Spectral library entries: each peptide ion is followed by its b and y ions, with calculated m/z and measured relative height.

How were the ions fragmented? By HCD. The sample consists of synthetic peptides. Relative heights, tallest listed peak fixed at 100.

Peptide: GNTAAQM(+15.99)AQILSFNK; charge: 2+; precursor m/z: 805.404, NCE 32
147.11(13) (y1)
172.07(25) (b2)
261.16(47) (y2)
273.12(44) (b3)
344.16(14) (b4)
408.22(36) (y3)
415.19(13) (b5)
495.26(100) (y4)
534.28(1) (y9++)
543.25(7) (b6)
598.31(6) (y10++)
608.34(64) (y5)
633.83(2) (y11++)
669.35(1) (y12++)
690.29(4) (b7)
719.87(2) (y13++)
721.42(32) (y6)
761.32(3) (b8)
849.48(19) (y7)
889.38(4) (b9)
920.52(42) (y8)
1002.47(4) (b10)
1067.56(31) (y9)
1115.55(5) (b11)
1195.61(20) (y10)
1266.65(29) (y11)
1337.69(9) (y12)
1438.74(2) (y13)

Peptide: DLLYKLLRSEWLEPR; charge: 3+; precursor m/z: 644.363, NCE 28
229.12(57) (b2)
272.17(86) (y2)
342.20(29) (b3)
593.32(14) (y9++)
649.86(43) (y10++)
713.91(57) (y11++)
795.44(100) (y12++)
830.46(43) (b13++)
851.99(43) (y13++)

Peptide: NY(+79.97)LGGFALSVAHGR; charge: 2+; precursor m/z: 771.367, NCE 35
175.12(49) (y1)
232.14(25) (y2)
358.08(100) (b2)
369.20(19) (y3)
440.24(29) (y4)
471.16(17) (b3)
539.30(9) (y5)
626.34(44) (y6)
739.42(28) (y7)
810.46(39) (y8)
957.53(19) (y9)
1014.55(28) (y10)
1071.57(92) (y11)
1184.65(49) (y12)

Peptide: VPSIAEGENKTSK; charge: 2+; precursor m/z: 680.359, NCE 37
147.11(11) (y1)
197.13(15) (b2)
234.14(14) (y2)
284.16(32) (b3)
335.19(13) (y3)
463.29(10) (y4)
538.78(8) (y10++)
577.33(24) (y5)
630.83(60) (y12++)
763.39(63) (y7)
892.44(49) (y8)
963.47(100) (y9)
1076.56(47) (y10)
1163.59(63) (y11)
1260.64(9) (y12)

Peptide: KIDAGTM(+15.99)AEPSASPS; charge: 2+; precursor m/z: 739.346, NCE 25
203.10(100) (y2)
290.13(21) (y3)
357.21(1) (b3)
361.17(1) (y4)
428.25(1) (b4)
545.26(23) (y6)
559.26(1) (b11++)
594.78(3) (b12++)
638.30(9) (b13++)
674.30(1) (y7)
686.82(2) (b14++)
733.35(1) (b7)
804.39(2) (b8)
933.43(19) (b9)
1117.52(2) (b11)
1188.56(4) (b12)
1275.59(3) (b13)

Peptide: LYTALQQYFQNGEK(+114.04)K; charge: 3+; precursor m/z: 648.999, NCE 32
147.11(58) (y1)
277.15(49) (b2)
378.20(24) (b3)
389.25(66) (y2)
449.24(13) (b4)
518.29(21) (y3)
562.32(12) (b5)
575.31(70) (y4)
628.31(9) (y9++)
689.36(93) (y5)
748.88(13) (y11++)
817.42(56) (y6)
834.92(12) (y13++)
916.45(15) (y14++)
964.48(100) (y7)
1127.55(73) (y8)
1255.61(26) (y9)
1256.63(22) (b10)
1383.67(16) (y10)

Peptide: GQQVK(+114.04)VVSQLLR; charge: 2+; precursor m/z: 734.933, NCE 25
175.12(27) (y1)
186.09(21) (b2)
288.20(20) (y2)
314.15(56) (b3)
401.29(16) (y3)
413.21(41) (b4)
528.83(8) (y8++)
529.35(17) (y4)
578.36(19) (y9++)
616.38(83) (y5)
642.39(55) (y10++)
655.35(31) (b5)
706.42(15) (y11++)
715.45(81) (y6)
754.42(37) (b6)
814.51(91) (y7)
853.49(41) (b7)
940.52(9) (b8)
1056.65(100) (y8)
1068.58(8) (b9)
1155.72(48) (y9)
1181.66(11) (b10)
1283.78(18) (y10)
1294.75(16) (b11)

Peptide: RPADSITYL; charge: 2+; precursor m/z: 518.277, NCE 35
132.10(33) (y1)
254.16(2) (b2)
264.13(2) (b5++)
295.17(48) (y2)
325.20(2) (b3)
371.20(12) (b7++)
396.21(1) (y3)
440.23(29) (b4)
527.26(53) (b5)
640.34(50) (b6)
741.39(100) (b7)
904.45(30) (b8)

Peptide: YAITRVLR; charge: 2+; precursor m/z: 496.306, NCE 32
175.12(100) (y1)
235.11(70) (b2)
288.20(13) (y2)
322.71(6) (y5++)
348.19(6) (b3)
379.26(14) (y6++)
387.27(16) (y3)
414.77(28) (y7++)
605.34(14) (b5)
644.42(11) (y5)
704.41(20) (b6)
757.50(7) (y6)
817.49(61) (b7)
828.54(9) (y7)

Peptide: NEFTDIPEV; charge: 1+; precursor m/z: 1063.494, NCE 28
244.09(48) (b2)
247.13(3) (y2)
344.18(82) (y3)
391.16(56) (b3)
457.27(10) (y4)
492.21(15) (b4)
607.24(100) (b5)
720.32(43) (b6)

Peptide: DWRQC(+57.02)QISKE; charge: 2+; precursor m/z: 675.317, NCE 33
148.06(12) (y1)
276.16(88) (y2)
302.11(14) (b2)
363.19(77) (y3)
373.66(15) (b5++)
437.68(26) (b6++)
458.21(22) (b3)
476.27(11) (y4)
494.23(3) (b7++)
524.76(3) (y8++)
537.74(9) (b8++)
586.27(22) (b4)
601.79(5) (b9++)
604.33(3) (y5)
617.80(68) (y9++)
746.30(31) (b5)
764.36(6) (y6)
874.36(100) (b6)
892.42(5) (y7)
987.45(69) (b7)
1048.52(6) (y8)
1074.48(62) (b8)
1202.57(3) (b9)

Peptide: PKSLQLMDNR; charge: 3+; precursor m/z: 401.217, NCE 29
175.12(14) (y1)
226.15(9) (b2)
268.12(4) (y4++)
277.67(2) (b5++)
289.16(100) (y2)
313.19(6) (b3)
404.19(66) (y3)
426.27(3) (b4)
535.23(88) (y4)
552.80(3) (y9++)
554.33(9) (b5)
648.31(39) (y5)
667.41(7) (b6)

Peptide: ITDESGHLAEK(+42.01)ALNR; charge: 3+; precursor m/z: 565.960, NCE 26
215.14(13) (b2)
289.16(2) (y2)
402.25(4) (y3)
473.28(4) (y4)
547.31(3) (y9++)
575.82(4) (y10++)
612.30(2) (b11++)
619.34(11) (y11++)
643.39(3) (y5)
683.86(11) (y12++)
740.32(2) (b7)
741.37(100) (y13++)
772.43(6) (y6)
791.89(100) (y14++)
843.47(9) (y7)
956.55(5) (y8)